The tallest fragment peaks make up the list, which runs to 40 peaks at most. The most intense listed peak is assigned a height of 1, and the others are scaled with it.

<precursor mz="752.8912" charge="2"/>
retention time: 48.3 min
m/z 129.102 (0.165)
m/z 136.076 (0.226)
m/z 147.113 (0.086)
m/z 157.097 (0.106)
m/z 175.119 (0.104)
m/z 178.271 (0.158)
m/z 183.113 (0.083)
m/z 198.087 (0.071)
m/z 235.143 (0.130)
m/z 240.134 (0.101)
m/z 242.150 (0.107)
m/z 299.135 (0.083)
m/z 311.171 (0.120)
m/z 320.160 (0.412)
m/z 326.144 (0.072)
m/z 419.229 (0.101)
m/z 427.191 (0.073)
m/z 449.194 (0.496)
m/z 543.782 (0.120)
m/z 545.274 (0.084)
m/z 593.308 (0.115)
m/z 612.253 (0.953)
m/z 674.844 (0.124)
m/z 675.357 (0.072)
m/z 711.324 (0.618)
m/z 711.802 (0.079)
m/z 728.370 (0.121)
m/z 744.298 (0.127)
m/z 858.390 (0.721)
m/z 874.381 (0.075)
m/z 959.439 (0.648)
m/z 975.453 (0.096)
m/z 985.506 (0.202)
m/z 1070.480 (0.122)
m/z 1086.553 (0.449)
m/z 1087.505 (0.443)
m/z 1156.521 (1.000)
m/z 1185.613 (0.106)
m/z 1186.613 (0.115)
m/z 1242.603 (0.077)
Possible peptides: {"(carb)-IYVTGSLSHSAQAK": "very low"}
Neutral mass: 1503.768 Da
Peak labels: [(1086.553, "y11"), (320.160, "b2"), (136.076, "imm Y"), (985.506, "y10"), (129.102, "a1"), (674.844, "y13++"), (728.370, "y7"), (543.782, "y11++"), (593.308, "y12++"), (1186.613, "y12 13C"), (1185.613, "y12"), (157.097, "b1"), (419.229, "b3"), (147.113, "y1")]

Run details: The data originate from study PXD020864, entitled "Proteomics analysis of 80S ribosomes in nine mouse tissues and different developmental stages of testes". This sample is of Mus musculus origin. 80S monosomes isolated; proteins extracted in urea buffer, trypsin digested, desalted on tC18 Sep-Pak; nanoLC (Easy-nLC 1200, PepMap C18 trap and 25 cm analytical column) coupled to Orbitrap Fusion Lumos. Proteolytic enzyme: trypsin. Acquisition details: instrument Orbitrap Fusion Lumos, fragmentation HCD.